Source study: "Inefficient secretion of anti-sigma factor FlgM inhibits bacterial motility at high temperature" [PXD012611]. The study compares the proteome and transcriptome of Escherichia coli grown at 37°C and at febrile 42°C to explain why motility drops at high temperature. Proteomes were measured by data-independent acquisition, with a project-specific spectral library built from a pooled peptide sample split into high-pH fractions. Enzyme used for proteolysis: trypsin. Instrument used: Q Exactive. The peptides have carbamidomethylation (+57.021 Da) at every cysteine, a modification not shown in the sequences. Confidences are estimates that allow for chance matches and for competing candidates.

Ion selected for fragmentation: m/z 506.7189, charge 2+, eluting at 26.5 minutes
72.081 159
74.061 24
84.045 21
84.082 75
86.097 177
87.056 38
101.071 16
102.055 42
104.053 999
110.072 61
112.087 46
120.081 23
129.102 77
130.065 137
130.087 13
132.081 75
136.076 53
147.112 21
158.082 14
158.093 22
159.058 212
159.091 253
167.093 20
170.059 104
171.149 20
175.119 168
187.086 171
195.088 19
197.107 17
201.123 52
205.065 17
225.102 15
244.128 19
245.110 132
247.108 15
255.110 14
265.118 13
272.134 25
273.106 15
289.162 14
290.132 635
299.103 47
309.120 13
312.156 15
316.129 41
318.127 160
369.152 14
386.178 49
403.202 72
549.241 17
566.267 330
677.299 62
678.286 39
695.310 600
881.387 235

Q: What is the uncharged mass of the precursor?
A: 1011.423 Da, calculated as (m/z − 1.00728) × 2.

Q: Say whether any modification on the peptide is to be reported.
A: No reportable modification.

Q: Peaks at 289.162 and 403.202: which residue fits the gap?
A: gap=114.040; residue=asparagine (N); residue mass=114.043

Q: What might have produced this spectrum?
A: MWEYNNR
Assignment confidence: confident

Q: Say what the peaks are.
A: y1+ 175.12; y2+ 289.16; y3+ 403.20; y4+ 566.27; y5+ 695.31; y6+ 881.39; b2+ 318.13; y1-NH3+ 158.09; y2-NH3+ 272.13; y3-NH3+ 386.18; y4-NH3+ 549.24; y5-H2O+ 677.30; y5-NH3+ 678.29; a2+ 290.13; int. WE 316.13; Imm-E-H2O 84.05; Imm-N 87.06; Imm-E 102.06; Imm-M 104.05; Imm-R-NH3 112.09; Imm-Y 136.08; Imm-W 159.09

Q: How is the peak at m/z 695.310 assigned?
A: The peak at m/z 695.310 is y5+: the last 5 residues (EYNNR), charge 1+.

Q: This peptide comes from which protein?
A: Putative acyl-CoA thioester hydrolase YbhC (ybhC, P46130), residues 409 to 415.